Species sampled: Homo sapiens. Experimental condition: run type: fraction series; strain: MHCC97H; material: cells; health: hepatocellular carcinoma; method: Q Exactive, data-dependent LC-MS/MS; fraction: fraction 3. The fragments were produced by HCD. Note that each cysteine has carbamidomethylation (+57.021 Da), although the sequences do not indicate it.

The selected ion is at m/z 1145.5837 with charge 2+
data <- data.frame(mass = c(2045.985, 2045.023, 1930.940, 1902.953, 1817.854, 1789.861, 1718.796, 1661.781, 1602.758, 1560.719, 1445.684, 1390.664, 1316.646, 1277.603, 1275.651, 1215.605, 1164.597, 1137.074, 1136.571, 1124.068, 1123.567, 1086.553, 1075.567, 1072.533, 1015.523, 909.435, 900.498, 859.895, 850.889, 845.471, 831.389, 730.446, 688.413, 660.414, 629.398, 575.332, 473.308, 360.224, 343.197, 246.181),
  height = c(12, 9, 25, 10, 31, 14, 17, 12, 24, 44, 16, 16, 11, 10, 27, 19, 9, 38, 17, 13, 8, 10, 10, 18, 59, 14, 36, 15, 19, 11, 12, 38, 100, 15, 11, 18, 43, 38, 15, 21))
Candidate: RVTFALPDDAETEDTGVLNVK
Conf.: 0.99
PTMs: none
Monoisotopic mass: 2289.1489 Da
Explained intensity: 91%
Residues the ladder does not order: R1-A5, P7-D8
Peak identities: 246.18 is y2; 360.22 is y3; 473.31 is y4; 629.40 is y6; 730.45 is y7; 845.47 is y8; 1075.57 is y10; 1275.65 is y12; 1390.66 is y13; 1602.76 is y15; 575.33 is b5; 688.41 is b6; 900.50 is b8; 1015.52 is b9; 1086.55 is b10; 1215.61 is b11; 1316.65 is b12; 1445.68 is b13; 1560.72 is b14; 1661.78 is b15; 831.39 is b15^2; 1718.80 is b16; 859.90 is b16^2; 1817.85 is b17; 909.44 is b17^2; 1930.94 is b18; 1072.53 is b20^2; 343.20 is y3-17; 850.89 is b16-18^2; 1789.86 is a17; 1902.95 is a18; 1136.57 is p-18^2; 1137.07 is p-17^2